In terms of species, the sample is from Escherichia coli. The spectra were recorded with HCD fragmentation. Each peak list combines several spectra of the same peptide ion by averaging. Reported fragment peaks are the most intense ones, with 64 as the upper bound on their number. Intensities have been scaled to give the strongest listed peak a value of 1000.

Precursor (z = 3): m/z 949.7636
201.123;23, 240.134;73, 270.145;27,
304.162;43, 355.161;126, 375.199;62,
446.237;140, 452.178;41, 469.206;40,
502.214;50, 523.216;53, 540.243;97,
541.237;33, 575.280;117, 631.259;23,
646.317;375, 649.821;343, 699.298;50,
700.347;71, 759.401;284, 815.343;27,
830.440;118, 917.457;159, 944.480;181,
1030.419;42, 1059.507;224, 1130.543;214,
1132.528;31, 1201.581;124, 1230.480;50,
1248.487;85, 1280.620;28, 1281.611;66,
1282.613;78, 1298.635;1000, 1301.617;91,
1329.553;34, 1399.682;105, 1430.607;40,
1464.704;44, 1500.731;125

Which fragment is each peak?
304.162 = y2 | 375.199 = y3 | 446.237 = y4 | 575.280 = y5 | 646.317 = y6 | 759.401 = y7 | 830.440 = y8 | 944.480 = y9 | 1059.507 = y10 | 1130.543 = y11 | 1201.581 = y12 | 1298.635 = y13 | 649.821 = y13++ | 1399.682 = y14 | 700.347 = y14++ | 1500.731 = y15 | 502.214 = b5 | 1248.487 = b13 | 1280.620 = y13-H2O | 1281.611 = y13-NH3 | 699.298 = b8-H2O | 1230.480 = b13-H2O | 1329.553 = b14-H2O | 201.123 = int. VT | 240.134 = int. PAA | 270.145 = int. TPA | 355.161 = int. PAAD | 469.206 = int. PAADN | 540.243 = int. PAADNA | 541.237 = int. PAADNA iso1 | 1282.613 = y13-NH3 iso1

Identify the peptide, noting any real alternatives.
DALN(deam)SGSAGTEDEVTTPAADNAIAEAAER - 99%